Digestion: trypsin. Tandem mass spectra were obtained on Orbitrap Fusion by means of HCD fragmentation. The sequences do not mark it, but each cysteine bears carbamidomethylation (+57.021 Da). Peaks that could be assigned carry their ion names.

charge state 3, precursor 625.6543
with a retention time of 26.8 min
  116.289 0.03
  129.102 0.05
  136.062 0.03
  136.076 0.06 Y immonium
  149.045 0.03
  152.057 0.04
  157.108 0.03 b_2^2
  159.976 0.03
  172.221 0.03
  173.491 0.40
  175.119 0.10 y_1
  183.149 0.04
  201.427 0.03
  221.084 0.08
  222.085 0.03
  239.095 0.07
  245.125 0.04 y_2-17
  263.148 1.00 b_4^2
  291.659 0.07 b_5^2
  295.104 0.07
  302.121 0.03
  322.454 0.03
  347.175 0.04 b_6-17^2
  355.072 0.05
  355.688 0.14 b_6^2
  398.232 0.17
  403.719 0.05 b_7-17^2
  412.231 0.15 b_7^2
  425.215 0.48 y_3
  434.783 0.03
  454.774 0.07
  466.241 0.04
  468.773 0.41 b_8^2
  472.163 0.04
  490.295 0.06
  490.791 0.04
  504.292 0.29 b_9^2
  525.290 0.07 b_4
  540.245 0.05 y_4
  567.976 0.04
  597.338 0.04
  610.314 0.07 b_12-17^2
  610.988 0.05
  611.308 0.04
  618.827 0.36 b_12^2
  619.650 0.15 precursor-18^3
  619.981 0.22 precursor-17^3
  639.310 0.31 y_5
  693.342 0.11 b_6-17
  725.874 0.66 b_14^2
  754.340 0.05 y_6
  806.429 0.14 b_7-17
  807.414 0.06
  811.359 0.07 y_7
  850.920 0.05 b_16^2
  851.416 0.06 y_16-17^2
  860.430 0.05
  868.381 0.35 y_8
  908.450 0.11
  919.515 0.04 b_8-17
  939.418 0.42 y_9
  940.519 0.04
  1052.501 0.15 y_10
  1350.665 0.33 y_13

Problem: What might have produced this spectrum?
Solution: RRPDGQILAGGDVDYSR (near certain)

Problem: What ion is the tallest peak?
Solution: The peak at m/z 263.148 comes from b_4^2, that is, the first 4 residues (RRPD), charge 2+.

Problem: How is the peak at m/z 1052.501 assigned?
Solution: m/z 1052.501 is y_10: the last 10 residues (LAGGDVDYSR), charge 1+.